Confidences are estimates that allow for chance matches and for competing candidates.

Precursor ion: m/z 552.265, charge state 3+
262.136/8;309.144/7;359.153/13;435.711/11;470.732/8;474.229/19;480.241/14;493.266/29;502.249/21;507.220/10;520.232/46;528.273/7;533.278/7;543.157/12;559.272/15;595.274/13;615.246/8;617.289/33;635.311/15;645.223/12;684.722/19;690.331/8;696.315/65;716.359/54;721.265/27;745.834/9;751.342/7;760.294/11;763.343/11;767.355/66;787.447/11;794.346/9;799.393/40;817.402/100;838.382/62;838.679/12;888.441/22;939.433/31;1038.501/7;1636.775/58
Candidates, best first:
1) KEFDPVTAAGETFDK | confident
Modifications: none
Elemental formula: C74H111N17O26
Calculated monoisotopic mass: 1653.7886 Da
Share of listed intensity explained: 65%
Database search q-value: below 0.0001
Protein: Phosphatidylinositol transfer protein SFH5 (PDIGIT_LOCUS13756, A0A9W4UQR0)
Residues: 171-185
Measured neutral mass: 1653.773 Da
Annotated peaks: 262.14 is y2 | 309.14 is b5²⁺ | 359.15 is int. AGET | 435.71 is b8-H2O²⁺ | 480.24 is b9²⁺ | 520.23 is b4 | 559.27 is y11-H2O²⁺ | 617.29 is b5 | 690.33 is y13-H2O²⁺ | 696.32 is y6 | 716.36 is b6 | 745.83 is b14-H2O²⁺ | 767.36 is y7 | 799.39 is b7-H2O | 817.40 is b7 | 838.38 is y8 | 888.44 is b8 | 939.43 is y9 | 1038.50 is y10

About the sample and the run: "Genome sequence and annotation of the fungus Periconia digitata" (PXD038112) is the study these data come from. This sample is of Periconia digitata origin. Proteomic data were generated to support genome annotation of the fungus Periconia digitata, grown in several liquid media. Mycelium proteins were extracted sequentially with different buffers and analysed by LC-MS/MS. Sample conditions: strain: Y3 (CNCM I-4278); material: mycelium. Protein digestion was performed with trypsin. The instrument used was timsTOF Pro.